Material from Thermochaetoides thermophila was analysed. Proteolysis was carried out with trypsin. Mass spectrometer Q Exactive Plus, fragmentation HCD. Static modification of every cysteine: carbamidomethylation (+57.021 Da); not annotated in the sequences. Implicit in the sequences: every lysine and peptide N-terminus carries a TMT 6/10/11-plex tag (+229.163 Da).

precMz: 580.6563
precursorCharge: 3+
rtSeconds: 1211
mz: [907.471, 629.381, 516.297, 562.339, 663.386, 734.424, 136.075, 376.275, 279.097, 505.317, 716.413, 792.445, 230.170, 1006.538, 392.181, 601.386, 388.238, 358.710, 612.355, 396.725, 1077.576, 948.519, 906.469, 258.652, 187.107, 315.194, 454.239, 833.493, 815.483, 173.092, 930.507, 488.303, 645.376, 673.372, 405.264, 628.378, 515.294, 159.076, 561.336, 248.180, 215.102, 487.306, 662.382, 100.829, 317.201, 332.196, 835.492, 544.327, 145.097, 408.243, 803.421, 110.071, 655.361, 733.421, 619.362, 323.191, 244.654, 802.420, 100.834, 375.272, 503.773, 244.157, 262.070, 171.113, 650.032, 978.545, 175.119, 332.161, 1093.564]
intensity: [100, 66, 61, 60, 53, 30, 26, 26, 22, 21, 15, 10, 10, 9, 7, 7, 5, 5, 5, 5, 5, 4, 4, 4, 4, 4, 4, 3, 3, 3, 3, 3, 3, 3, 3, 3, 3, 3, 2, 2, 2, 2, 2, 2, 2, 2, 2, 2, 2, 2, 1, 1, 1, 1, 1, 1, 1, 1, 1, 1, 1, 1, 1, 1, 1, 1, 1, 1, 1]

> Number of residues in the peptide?
Its length is 12 residues.

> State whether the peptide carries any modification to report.
The answer is no.

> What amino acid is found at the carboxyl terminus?
That is lysine (K).

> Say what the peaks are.
y1: 376.275
y2: 505.317
y3: 562.339
y4: 663.386
y4++: 332.196
y5: 734.424
y6: 833.493
y7: 948.519
b1: 317.201
b2: 388.238
b3: 516.297
b4: 629.381
b5: 792.445
b6: 907.471
b7: 1006.538
b8: 1077.576
y2-H2O: 487.306
y2-H2O++: 244.157
y3-H2O: 544.327
y4-H2O: 645.376
y4-H2O++: 323.191
y5-H2O: 716.413
y5-H2O++: 358.710
y6-H2O: 815.483
y6-H2O++: 408.243
y7-H2O: 930.507
y8-H2O: 1093.564
b4-NH3: 612.355
a3: 488.303
a4: 601.386
a7: 978.545
int. AT-CO: 145.097
int. TG: 159.076
int. VA: 171.113
int. AT: 173.092
int. DV-CO: 187.107
int. DV: 215.102
int. YD: 279.097
int. IYD: 392.181
Y immonium: 136.075
cleaved tag: 230.170

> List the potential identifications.
SAQIYDVATGEK
How sure: very high

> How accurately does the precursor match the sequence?
Referenced to the computed m/z of 580.6575, the error is -2.1 ppm.